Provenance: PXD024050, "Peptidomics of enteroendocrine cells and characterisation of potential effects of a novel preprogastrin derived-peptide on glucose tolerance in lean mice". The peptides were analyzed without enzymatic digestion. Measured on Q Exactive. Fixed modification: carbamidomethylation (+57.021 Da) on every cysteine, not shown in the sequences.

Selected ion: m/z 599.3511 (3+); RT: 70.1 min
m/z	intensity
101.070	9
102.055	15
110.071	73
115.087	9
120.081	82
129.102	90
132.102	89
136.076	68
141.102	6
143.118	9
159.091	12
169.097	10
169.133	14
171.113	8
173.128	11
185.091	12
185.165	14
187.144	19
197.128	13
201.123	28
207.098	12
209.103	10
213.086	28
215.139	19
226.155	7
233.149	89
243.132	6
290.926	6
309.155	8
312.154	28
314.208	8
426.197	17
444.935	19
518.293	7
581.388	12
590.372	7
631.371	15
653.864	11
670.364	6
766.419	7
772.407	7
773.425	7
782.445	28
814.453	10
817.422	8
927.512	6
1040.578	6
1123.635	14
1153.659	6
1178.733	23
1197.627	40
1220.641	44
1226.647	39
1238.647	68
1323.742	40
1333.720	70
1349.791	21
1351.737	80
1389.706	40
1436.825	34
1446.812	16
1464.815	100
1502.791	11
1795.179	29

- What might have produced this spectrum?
  DPVNFKLLSHSLLVTL [high]

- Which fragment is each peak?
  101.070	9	?
102.055	15	?
110.071	73	imm. H
115.087	9	?
120.081	82	imm. F
129.102	90	?
132.102	89	y1
136.076	68	?
141.102	6	?
143.118	9	?
159.091	12	?
169.097	10	?
169.133	14	PV-CO internal
171.113	8	?
173.128	11	LS-CO internal
185.091	12	a2
185.165	14	?
187.144	19	?
197.128	13	PV internal
201.123	28	LS internal
207.098	12	?
209.103	10	?
213.086	28	b2
215.139	19	y2-H2O
226.155	7	?
233.149	89	y2
243.132	6	?
290.926	6	?
309.155	8	?
312.154	28	b3
314.208	8	y3-H2O
426.197	17	b4
444.935	19	?
518.293	7	?
581.388	12	?
590.372	7	?
631.371	15	?
653.864	11	?
670.364	6	?
766.419	7	?
772.407	7	?
773.425	7	?
782.445	28	b14++
814.453	10	?
817.422	8	?
927.512	6	?
1040.578	6	?
1123.635	14	?
1153.659	6	?
1178.733	23	?
1197.627	40	?
1220.641	44	b11-H2O
1226.647	39	?
1238.647	68	b11
1323.742	40	a12
1333.720	70	b12-H2O
1349.791	21	?
1351.737	80	b12
1389.706	40	?
1436.825	34	a13
1446.812	16	b13-H2O
1464.815	100	b13
1502.791	11	?
1795.179	29	?

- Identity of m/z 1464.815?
  m/z 1464.815 = b13; the first 13 residues (DPVNFKLLSHSLL), charge 1+.

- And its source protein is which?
  Hemoglobin subunit alpha (HBA, P01966, Bos taurus), residues 95 to 110.